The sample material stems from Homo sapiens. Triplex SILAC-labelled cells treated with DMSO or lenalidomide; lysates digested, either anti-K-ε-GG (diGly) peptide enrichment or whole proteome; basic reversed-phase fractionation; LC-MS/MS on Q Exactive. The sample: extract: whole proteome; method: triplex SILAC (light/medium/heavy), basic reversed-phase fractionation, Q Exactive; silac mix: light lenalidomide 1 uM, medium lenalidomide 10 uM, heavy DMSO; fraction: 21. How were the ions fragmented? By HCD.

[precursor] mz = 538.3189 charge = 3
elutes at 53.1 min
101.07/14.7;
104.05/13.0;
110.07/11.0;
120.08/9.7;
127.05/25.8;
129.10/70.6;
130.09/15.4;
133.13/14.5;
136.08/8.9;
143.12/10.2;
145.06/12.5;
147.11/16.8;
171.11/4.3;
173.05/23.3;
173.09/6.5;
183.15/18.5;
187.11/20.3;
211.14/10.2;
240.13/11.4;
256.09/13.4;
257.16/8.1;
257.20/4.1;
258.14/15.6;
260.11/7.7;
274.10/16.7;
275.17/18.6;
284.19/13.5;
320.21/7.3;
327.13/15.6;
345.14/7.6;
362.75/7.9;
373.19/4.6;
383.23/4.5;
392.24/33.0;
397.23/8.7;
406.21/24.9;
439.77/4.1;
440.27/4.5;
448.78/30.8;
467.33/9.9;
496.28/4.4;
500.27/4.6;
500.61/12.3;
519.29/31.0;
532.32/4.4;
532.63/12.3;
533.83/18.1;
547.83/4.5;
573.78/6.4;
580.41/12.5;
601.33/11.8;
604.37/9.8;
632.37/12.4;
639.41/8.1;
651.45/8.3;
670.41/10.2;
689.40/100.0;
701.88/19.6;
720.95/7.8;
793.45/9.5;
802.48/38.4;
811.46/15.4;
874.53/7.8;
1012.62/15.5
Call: GDTAKKPIIGILMQK, probability 99%
Modified residues: none
Elemental formula: C72H129N19O20S
Precursor error: -2.1 ppm
Intensity explained: 67%
Backbone bonds with an ion: 11 of 14
Protein match: Gamma-glutamyl hydrolase (GGH, Q92820)
Fragment matches: 101.07: immonium Q, 104.05: immonium M, 129.10: y1-H2O, 130.09: y1-NH3, 143.12: internal IG-CO, 145.06: a2, 147.11: y1, 171.11: internal IG, 173.05: b2, 173.09: internal TA, 183.15: internal PI-CO, 211.14: internal PI, 256.09: b3-H2O, 257.16: y2-H2O, 257.20: internal KK, 258.14: y2-NH3, 260.11: internal MQ, 274.10: b3, 275.17: y2, 284.19: internal IIG, 327.13: b4-H2O, 345.14: b4, 373.19: internal LMQ, 397.23: b8-H2O++, 406.21: y3, 467.33: internal KKPI, 519.29: y4, 532.32: parent-H2O+++, 547.83: b11++, 601.33: b6, 604.37: b12++, 632.37: y5, 689.40: y6, 720.95: y13++, 793.45: b8-H2O, 802.48: y7, 811.46: b8, 1012.62: y9